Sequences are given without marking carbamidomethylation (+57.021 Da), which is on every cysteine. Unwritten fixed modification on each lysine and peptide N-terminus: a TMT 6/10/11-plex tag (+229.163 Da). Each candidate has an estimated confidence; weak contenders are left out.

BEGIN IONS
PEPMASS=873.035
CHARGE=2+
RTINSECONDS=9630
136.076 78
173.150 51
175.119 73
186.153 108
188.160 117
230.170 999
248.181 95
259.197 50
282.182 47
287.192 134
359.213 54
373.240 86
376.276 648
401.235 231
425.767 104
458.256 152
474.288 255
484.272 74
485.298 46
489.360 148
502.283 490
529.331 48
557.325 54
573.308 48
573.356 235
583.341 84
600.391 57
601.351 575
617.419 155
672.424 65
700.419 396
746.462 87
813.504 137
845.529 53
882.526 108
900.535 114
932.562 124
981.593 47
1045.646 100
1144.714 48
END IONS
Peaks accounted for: 230.17 [cleaved tag] | 259.20 [a1] | 287.19 [b1] | 373.24 [a2] | 376.28 [y1] | 401.24 [b2] | 474.29 [a3] | 484.27 [b3-H2O] | 489.36 [y2] | 502.28 [b3] | 573.36 [a4] | 583.34 [b4-H2O] | 600.39 [y3-NH3] | 601.35 [b4] | 617.42 [y3] | 672.42 [a5] | 700.42 [b5] | 746.46 [y4] | 813.50 [b6] | 845.53 [y5] | 882.53 [b7-H2O] | 900.54 [b7] | 932.56 [y6] | 981.59 [b8-H2O] | 1045.65 [y7] | 1144.71 [y8]
Top candidate: GNTVVLSVEQIK
Match confidence: confident
Monoisotopic mass: 1744.0500 Da; Share of listed intensity explained: 84%; Protein match: Photosystem II extrinsic protein V (psbV, Q4G368); Protein positions: 43-54; Protein's organism: Emiliania huxleyi; Precursor neutral mass: 1744.055 Da

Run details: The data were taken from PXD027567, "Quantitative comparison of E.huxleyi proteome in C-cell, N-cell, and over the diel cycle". Origin (species): Emiliania huxleyi. The protein sample was treated with trypsin for digestion. Tandem mass spectra were obtained on Q Exactive HF by means of HCD fragmentation.